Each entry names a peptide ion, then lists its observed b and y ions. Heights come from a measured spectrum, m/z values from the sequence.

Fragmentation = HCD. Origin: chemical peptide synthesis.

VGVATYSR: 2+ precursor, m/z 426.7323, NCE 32
-----
157.097 23 b2
175.119 10 y1
256.166 11 b3
262.151 5 y2
327.203 1 b4
425.214 12 y3
526.262 43 y4
597.299 100 y5
678.346 2 b7
696.367 22 y6
753.389 83 y7
-----

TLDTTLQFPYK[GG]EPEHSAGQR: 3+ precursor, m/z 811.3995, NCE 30
-----
175.119 5 y1
215.139 16 b2
328.167 2 y6++
330.166 11 b3
431.214 7 b4
441.215 3 y8++
505.736 2 y9++
518.268 7 y5
532.261 3 b5
626.805 6 y10++
655.327 7 y6
708.337 7 y11++
756.863 100 y12++
830.397 61 y13++
881.422 37 y8
894.427 13 y14++
920.472 6 b8
950.969 13 y15++
1001.481 13 b16++
1010.465 15 y9
1052.016 6 y17++
1109.530 25 y18++
1252.603 5 y10
1512.719 11 y12
-----

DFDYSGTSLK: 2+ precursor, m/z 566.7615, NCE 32
-----
147.113 6 y1
260.197 6 y2
263.103 37 b2
347.229 14 y3
378.130 27 b3
448.277 6 y4
505.298 22 y5
592.330 54 y6
755.393 50 y7
870.420 100 y8
-----

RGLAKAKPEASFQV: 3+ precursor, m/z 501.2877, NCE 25
-----
118.086 20 y1
246.145 8 y2
299.195 1 b6++
363.243 5 b7++
393.213 1 y3
398.251 2 b4
476.290 3 b9++
511.809 10 b10++
526.346 1 b5
555.325 39 b11++
597.383 1 b6
628.859 100 b12++
692.888 81 b13++
725.478 1 b7
-----

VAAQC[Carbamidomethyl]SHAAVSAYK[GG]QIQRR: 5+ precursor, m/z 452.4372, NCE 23
-----
171.113 37 b2
175.119 2 y1
242.150 5 b3
350.714 7 y5++
369.212 10 y7+++
370.208 3 b4
392.891 5 y8+++
421.902 9 y9+++
448.706 9 b9++
471.783 17 y6++
547.969 8 y13+++
553.315 24 y7++
576.980 13 y14+++
588.833 17 y8++
630.323 100 y15+++
632.349 38 y9++
673.010 42 y16+++
681.884 12 y10++
696.689 29 y17+++
717.402 12 y11++
752.921 8 y12++
896.404 3 b9
-----

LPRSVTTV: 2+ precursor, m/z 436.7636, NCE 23
-----
118.086 54 y1
211.144 4 b2
219.134 79 y2
277.176 2 b5++
320.182 10 y3
327.700 6 b6++
367.245 3 b3
378.224 24 b7++
380.222 27 y7++
419.250 34 y4
454.277 2 b4
553.346 37 b5
654.393 96 b6
662.383 11 y6
755.441 100 b7
759.436 34 y7
-----

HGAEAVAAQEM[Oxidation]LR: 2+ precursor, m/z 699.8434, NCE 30
-----
175.119 19 y1
195.088 100 b2
266.125 37 b3
283.140 4 b6++
288.203 4 y2
395.167 44 b4
435.238 4 y3
466.204 41 b5
564.281 7 y4
565.273 52 b6
636.310 19 b7
692.340 19 y5
707.347 11 b8
763.377 30 y6
834.414 67 y7
835.406 22 b9
933.482 30 y8
964.448 7 b10
1004.519 30 y9
1133.562 22 y10
1204.599 30 y11
1261.620 56 y12
-----

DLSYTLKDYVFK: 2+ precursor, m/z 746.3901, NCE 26
-----
147.113 27 y1
229.118 27 b2
294.181 61 y2
316.150 26 b3
393.250 7 y3
507.287 8 y8++
556.313 28 y4
580.261 11 b5
588.819 31 y9++
632.335 100 y10++
671.340 18 y5
688.877 45 y11++
693.345 8 b6
799.435 33 y6
821.440 1 b7
912.519 31 y7
936.467 26 b8
1013.567 51 y8
1099.531 15 b9
1176.630 20 y9
1198.599 29 b10
1263.662 25 y10
1345.667 9 b11
-----

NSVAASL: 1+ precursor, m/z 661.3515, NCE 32
-----
202.082 47 b2
219.134 25 y2
290.171 5 y3
301.151 100 b3
361.208 7 y4
372.188 54 b4
443.225 9 b5
530.257 3 b6
-----

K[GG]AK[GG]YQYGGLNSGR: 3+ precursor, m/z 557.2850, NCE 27
-----
232.140 2 y2
273.653 2 y5++
314.182 9 b2
319.172 6 y3
330.675 3 y7++
360.195 5 b4++
412.206 10 y8++
424.225 12 b5++
433.215 27 y4
476.236 2 y9++
505.756 13 b6++
534.267 8 b7++
546.299 10 y5
556.320 11 b3
557.767 4 y10++
562.778 2 b8++
603.321 33 y6
619.320 2 b9++
660.342 100 y7
678.836 6 y11++
714.355 3 y12++
719.383 10 b4
823.406 55 y8
847.442 16 b5
951.464 3 y9
1010.505 4 b6
1067.527 1 b7
-----

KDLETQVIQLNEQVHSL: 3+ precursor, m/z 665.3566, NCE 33
-----
110.071 26 H immonium
132.102 16 y1
219.134 6 y2
228.134 15 y4++
244.129 11 b2
294.155 2 b5++
356.193 75 y3
357.213 12 b3
358.185 9 b6++
407.719 8 b7++
413.706 2 y7++
455.261 18 y4
464.261 3 b8++
470.248 2 y8++
486.256 16 b4
528.290 2 b9++
583.320 12 y5
587.304 8 b5
712.362 17 y6
715.362 69 b6
770.404 2 b13++
814.430 100 b7
826.405 34 y7
927.515 27 b8
939.489 24 y8
1055.573 13 b9
1067.548 10 y9
1180.632 3 y10
-----

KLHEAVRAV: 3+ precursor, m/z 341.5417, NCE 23
-----
118.086 6 y1
189.123 4 y2
190.126 6 b3++
222.650 4 y4++
242.186 2 b2
254.648 8 b4++
258.169 2 y5++
290.166 6 b5++
345.224 40 y3
379.245 19 b3
391.219 40 y7++
444.293 79 y4
447.761 100 y8++
515.330 77 y5
644.373 50 y6
-----